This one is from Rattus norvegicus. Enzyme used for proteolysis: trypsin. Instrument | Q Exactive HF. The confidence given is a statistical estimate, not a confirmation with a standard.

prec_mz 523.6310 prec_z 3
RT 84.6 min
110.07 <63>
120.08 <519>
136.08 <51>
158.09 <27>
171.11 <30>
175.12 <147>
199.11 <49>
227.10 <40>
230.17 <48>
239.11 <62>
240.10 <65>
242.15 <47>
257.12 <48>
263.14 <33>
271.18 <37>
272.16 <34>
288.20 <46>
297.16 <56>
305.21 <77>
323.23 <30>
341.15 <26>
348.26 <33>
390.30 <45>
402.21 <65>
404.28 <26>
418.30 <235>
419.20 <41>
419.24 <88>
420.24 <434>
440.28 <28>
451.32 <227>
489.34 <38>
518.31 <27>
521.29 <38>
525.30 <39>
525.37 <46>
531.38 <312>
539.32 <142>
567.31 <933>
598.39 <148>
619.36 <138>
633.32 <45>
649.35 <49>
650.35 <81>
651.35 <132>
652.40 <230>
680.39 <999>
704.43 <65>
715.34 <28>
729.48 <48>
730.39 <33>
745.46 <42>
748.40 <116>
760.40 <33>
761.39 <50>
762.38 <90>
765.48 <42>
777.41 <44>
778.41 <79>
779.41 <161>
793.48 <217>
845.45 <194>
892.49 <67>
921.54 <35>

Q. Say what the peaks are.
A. 120.08 -> immonium F | 158.09 -> y1-NH3 | 175.12 -> y1 | 242.15 -> internal LQ | 257.12 -> internal QQ | 271.18 -> y2-NH3 | 288.20 -> y2 | 305.21 -> intact tag | 402.21 -> y3-NH3 | 419.24 -> y3 | 420.24 -> b1 | 539.32 -> a2 | 567.31 -> b2 | 652.40 -> a3 | 680.39 -> b3 | 765.48 -> a4 | 793.48 -> b4 | 921.54 -> b5

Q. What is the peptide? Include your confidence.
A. [TMTpro]-DFLLQQTMLR
Assignment confidence: 99%

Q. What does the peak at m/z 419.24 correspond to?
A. The ion y3 gives the peak at m/z 419.24; it corresponds to the last 3 residues (MLR), charge 1+.

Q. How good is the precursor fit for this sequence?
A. The calculated m/z equals 523.6312; accordingly, the error equals -0.3 ppm.